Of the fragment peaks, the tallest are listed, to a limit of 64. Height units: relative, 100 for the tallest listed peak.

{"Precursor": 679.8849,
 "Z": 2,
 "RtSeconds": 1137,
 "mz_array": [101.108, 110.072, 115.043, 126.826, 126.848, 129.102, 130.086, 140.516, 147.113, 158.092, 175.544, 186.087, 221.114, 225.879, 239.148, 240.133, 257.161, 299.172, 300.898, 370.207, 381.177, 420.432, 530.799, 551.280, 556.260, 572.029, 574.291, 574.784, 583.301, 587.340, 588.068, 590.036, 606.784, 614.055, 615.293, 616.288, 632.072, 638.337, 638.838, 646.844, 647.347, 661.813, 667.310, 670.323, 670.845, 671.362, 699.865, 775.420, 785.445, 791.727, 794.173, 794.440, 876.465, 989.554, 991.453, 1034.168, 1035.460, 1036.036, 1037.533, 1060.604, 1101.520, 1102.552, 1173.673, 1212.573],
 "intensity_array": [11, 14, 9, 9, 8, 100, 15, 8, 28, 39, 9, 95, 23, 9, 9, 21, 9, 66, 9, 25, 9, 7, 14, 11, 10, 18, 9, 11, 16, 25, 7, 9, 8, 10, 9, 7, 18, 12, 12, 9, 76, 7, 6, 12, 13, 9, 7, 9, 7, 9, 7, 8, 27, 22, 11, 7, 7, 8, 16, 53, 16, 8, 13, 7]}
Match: NAIAITNKEKEK
Posterior probability: 0.99
Modifications: none; Formula: C58H103N17O20; Calculated mass: 1357.7565 Da; Mass error: -0.9 ppm; Matched intensity: 50%; Bond coverage: 6 of 11; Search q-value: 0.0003; Precursor neutral mass: 1357.755 Da
Ion assignments:
- immonium K, 101.108
- y1-18, 129.102
- y1-17, 130.086
- y1, 147.113
- a2, 158.092
- b2, 186.087
- b3, 299.172
- b4, 370.207
- y9^2, 530.799
- y10^2, 587.340
- precursor-17^2, 671.362
- y6, 775.420
- y7, 876.465
- y8, 989.554
- y9, 1060.604
- y10, 1173.673

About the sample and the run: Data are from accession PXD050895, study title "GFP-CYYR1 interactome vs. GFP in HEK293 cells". The material is from Homo sapiens. Sample details: strain: HEK293; material: cell lysate; extract: GFP-Trap affinity pull-down. Proteins were digested with trypsin. The measurements used Q Exactive HF-X as the mass spectrometer and HCD for fragmentation.